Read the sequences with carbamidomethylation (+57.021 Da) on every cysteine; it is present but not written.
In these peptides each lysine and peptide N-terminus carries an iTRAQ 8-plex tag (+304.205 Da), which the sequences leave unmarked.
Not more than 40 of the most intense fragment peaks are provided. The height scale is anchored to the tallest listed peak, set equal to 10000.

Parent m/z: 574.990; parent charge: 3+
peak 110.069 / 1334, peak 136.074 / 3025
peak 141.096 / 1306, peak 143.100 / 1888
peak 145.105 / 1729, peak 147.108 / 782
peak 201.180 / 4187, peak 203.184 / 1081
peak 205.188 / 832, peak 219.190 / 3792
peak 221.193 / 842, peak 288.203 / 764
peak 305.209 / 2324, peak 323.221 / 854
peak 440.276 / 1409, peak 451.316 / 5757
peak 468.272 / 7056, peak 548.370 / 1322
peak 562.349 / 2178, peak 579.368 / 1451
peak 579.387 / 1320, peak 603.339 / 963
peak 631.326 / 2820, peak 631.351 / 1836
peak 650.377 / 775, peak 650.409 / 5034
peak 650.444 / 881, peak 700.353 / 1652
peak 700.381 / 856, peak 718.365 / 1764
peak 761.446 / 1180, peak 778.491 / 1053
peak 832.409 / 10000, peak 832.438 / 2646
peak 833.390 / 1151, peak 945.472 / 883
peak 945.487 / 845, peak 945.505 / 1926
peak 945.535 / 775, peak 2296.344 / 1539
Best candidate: YYSNLQAQK
Posterior probability: 0.99
Other contenders: n/a
Calculated monoisotopic mass: 1721.9562 Da; Intensity explained: 53%; Backbone bonds with an ion: 7 of 8; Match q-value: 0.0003; Order taken from the database: Y2-S3
What each peak is: 136.074 imm Y | 305.209 whole tag | 440.276 a1 | 451.316 y1 | 468.272 b1 | 562.349 y2-NH3 | 579.368 y2 | 603.339 a2 | 650.409 y3 | 700.353 b3-H2O | 718.365 b3 | 761.446 y4-NH3 | 832.409 b4 | 945.487 b5

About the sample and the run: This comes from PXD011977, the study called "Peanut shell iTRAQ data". Taxonomy: Arachis hypogaea. The sample: run type: fraction series; material: shell; extract: high-pH reversed-phase peptide fraction; itraq channels: mixed treatment conditions. Proteolysis: trypsin. The peptides were measured on TripleTOF 5600.